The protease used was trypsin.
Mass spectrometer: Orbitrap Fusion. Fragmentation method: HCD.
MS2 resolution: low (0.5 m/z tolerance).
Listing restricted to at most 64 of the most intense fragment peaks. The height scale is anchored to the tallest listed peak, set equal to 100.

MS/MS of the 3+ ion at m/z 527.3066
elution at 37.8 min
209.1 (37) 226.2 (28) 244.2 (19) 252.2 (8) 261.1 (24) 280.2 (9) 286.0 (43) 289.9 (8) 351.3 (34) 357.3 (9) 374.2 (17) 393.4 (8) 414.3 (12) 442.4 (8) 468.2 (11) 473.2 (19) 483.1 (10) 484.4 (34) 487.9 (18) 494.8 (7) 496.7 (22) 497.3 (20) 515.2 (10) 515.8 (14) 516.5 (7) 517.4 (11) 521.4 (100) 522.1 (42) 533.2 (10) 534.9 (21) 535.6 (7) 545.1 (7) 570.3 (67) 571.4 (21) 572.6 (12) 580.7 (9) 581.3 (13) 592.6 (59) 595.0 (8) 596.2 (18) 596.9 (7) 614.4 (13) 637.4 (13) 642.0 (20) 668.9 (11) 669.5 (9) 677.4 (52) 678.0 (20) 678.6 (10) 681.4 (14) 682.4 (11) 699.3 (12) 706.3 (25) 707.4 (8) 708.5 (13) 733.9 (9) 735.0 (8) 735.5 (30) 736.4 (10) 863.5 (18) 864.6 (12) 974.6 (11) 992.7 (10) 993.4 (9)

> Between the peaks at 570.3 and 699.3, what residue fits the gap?
With a residue mass of 129.0, glutamate (E) matches the gap of 129.0.

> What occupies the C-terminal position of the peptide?
That is lysine (K).

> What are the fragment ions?
209.1 = b2-H2O, 261.1 = y2, 286.0 = y5 2+, 374.2 = y3, 414.3 = y7 2+, 473.2 = y4, 484.4 = y13 3+, 521.4 = precursor-H2O 3+, 534.9 = y9 2+, 570.3 = y5, 571.4 = y5 13C, 592.6 = y10 2+, 642.0 = y11 2+, 677.4 = y12 2+, 681.4 = y6-H2O, 699.3 = y6, 708.5 = b13-H2O 2+

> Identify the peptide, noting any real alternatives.
EPAVDKLKEPVLNK
Probability: 0.99
Could also be: nothing close

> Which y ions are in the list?
y2, y3, y4, y5, y6, y7, y9, y10, y11, y12 and y13.

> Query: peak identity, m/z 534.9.
Peak at m/z 534.9, assigned y9 2+: the last 9 residues (KLKEPVLNK), charge 2+.

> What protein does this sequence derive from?
Multiple inositol polyphosphate phosphatase 1 (AT9943_LOCUS815, A0A7G2DS08), residues 221 to 234 (other genes whose proteins hold it: 2).